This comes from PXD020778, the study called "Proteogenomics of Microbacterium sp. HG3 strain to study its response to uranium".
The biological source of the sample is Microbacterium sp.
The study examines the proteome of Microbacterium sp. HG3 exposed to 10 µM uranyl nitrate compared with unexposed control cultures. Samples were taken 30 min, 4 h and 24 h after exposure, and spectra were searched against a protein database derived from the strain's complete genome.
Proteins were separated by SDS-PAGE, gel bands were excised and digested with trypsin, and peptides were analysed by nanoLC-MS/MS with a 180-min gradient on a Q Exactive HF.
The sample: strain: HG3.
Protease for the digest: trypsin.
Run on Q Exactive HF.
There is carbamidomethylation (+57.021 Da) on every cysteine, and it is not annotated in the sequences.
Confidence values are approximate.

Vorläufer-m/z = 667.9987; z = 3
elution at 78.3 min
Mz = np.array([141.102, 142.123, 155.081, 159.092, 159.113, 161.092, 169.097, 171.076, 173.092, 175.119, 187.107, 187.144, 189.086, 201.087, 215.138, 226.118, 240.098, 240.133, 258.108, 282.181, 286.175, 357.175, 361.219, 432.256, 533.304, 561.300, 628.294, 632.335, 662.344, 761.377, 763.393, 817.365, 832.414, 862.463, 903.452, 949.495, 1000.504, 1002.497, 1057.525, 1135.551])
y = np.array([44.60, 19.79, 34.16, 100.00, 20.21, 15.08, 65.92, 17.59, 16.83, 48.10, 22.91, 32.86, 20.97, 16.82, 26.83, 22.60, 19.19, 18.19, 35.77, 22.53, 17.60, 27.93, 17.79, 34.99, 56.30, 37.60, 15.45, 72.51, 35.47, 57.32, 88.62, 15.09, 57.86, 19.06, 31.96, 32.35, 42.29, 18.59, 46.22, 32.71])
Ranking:
* ITSGDATLWGPAAEAEASVR (confident)
Molecular formula: C86H136N24O31 | Calculated monoisotopic mass: 2000.9803 Da | Bond coverage: 11 of 19 | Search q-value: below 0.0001 | Stretches of unproven order: I1-T2, S3-W9, S18-V19
Ion assignments: [(141.102, "int(PA-CO)"), (155.081, "int(GP)"), (159.092, "imm(W)"), (159.113, "int(SV-CO)"), (169.097, "int(PA)"), (173.092, "int(AT)"), (175.119, "y1"), (187.107, "int(SV)"), (187.144, "a2"), (201.087, "int(AE)"), (215.138, "b2"), (226.118, "int(GPA)"), (240.133, "int(PAA)"), (286.175, "int(ATL)"), (361.219, "y3"), (432.256, "y4"), (561.300, "y5"), (628.294, "b7-H2O"), (632.335, "y6"), (761.377, "y7"), (832.414, "y8"), (903.452, "y9"), (1000.504, "y10"), (1057.525, "y11")]
Apparently also in the isolation window: STSVVLPALGESVTEGTVTR (3+, m/z 668.36): b2 189.086, y5 533.304, y6 662.344, y7 763.393, y8 862.463, y9 949.495, y11 1135.551